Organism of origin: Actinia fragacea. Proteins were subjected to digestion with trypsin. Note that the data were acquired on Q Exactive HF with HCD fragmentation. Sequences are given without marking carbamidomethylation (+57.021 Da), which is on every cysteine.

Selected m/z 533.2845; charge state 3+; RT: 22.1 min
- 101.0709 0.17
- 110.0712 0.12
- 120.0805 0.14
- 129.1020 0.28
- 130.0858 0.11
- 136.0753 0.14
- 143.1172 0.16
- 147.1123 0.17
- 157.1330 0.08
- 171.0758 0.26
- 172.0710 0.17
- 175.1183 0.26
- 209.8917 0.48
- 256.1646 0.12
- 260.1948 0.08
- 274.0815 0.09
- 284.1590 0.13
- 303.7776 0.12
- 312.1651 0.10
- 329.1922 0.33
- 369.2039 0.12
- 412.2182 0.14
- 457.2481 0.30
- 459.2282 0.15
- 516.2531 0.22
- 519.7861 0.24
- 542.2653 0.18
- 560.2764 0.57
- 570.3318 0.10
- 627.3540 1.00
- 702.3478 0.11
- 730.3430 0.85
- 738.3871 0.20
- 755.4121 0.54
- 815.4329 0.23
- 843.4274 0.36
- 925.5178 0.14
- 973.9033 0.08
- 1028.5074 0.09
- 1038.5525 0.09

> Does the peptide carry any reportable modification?
Yes, the peptide has oxidation on P7.

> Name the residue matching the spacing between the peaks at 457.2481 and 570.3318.
Taking the difference yields 113.0837, in agreement with leucine or isoleucine (L/I), residue mass 113.0841.

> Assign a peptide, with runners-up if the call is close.
RGSTGTP(ox)GLQGLQGPR (confidence 0.90)

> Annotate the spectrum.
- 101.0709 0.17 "imm. Q"
- 110.0712 0.12 "?"
- 120.0805 0.14 "?"
- 129.1020 0.28 "?"
- 130.0858 0.11 "?"
- 136.0753 0.14 "?"
- 143.1172 0.16 "?"
- 147.1123 0.17 "?"
- 157.1330 0.08 "?"
- 171.0758 0.26 "int P(ox)G"
- 172.0710 0.17 "?"
- 175.1183 0.26 "y1"
- 209.8917 0.48 "?"
- 256.1646 0.12 "?"
- 260.1948 0.08 "?"
- 274.0815 0.09 "?"
- 284.1590 0.13 "int P(ox)GL"
- 303.7776 0.12 "?"
- 312.1651 0.10 "y3-NH3"
- 329.1922 0.33 "y3"
- 369.2039 0.12 "?"
- 412.2182 0.14 "int P(ox)GLQ"
- 457.2481 0.30 "y4"
- 459.2282 0.15 "b5"
- 516.2531 0.22 "?"
- 519.7861 0.24 "y10 2+"
- 542.2653 0.18 "b6-H2O"
- 560.2764 0.57 "b6"
- 570.3318 0.10 "y5"
- 627.3540 1.00 "y6"
- 702.3478 0.11 "a8"
- 730.3430 0.85 "b8"
- 738.3871 0.20 "y7-NH3"
- 755.4121 0.54 "y7"
- 815.4329 0.23 "a9"
- 843.4274 0.36 "b9"
- 925.5178 0.14 "y9"
- 973.9033 0.08 "?"
- 1028.5074 0.09 "b11"
- 1038.5525 0.09 "?"

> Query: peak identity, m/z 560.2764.
That peak, m/z 560.2764, is b6: the first 6 residues (RGSTGT), charge 1+.

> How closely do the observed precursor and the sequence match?
The error is -1.0 ppm, given a calculated m/z of 533.2850.